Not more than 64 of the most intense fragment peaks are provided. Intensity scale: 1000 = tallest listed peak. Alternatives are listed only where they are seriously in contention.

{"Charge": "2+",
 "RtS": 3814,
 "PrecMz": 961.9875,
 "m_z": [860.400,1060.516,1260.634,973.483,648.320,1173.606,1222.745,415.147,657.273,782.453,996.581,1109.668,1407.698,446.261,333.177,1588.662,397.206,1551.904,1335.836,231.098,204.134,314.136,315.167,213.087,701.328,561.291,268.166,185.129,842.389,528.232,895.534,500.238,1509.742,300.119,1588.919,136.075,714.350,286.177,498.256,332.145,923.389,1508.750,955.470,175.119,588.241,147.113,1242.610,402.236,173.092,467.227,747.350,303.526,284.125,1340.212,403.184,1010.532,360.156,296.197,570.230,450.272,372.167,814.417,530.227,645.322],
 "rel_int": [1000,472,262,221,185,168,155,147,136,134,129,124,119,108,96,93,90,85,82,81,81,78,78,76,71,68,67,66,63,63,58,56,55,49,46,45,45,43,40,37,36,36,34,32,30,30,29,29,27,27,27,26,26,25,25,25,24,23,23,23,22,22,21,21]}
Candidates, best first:
  LATETFSLSLPDSDIEGK, high
Molecular formula: C84H135N19O32; Calculated mass: 1921.9521 Da; Precursor error: +4.4 ppm; Share of listed intensity explained: 72%; Cleavages seen: 15 of 17; From protein: HECT-type E3 ubiquitin transferase (A0A3Q0KSC8); Position in protein: 2111-2128; Measured neutral mass: 1921.960 Da
Ions assigned: y1+ at 147.11, int AT at 173.09, b2+ at 185.13, y2+ at 204.13, int PD at 213.09, int TE at 231.10, b3-H2O+ at 268.17, b3+ at 286.18, int PDS at 300.12, int TET-H2O at 314.14, y3-H2O+ at 315.17, int TET at 332.15, y3+ at 333.18, b4-H2O+ at 397.21, int ATET at 403.18, int PDSD at 415.15, y4+ at 446.26, b5-H2O+ at 498.26, int PDSDI at 528.23, y5+ at 561.29, b6-H2O+ at 645.32, y6+ at 648.32, int PDSDIE at 657.27, y8-H2O+ at 842.39, y8+ at 860.40, y9-H2O+ at 955.47, y9+ at 973.48, y10+ at 1060.52, y11+ at 1173.61, y12+ at 1260.63, y13+ at 1407.70, y14+ at 1508.75, y14+ isotope at 1509.74

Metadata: The sample was sourced from Schistosoma mansoni. Conditions of this sample: material: esophageal fragment; time: adult, 45 days after mouse infection. The protease here was trypsin.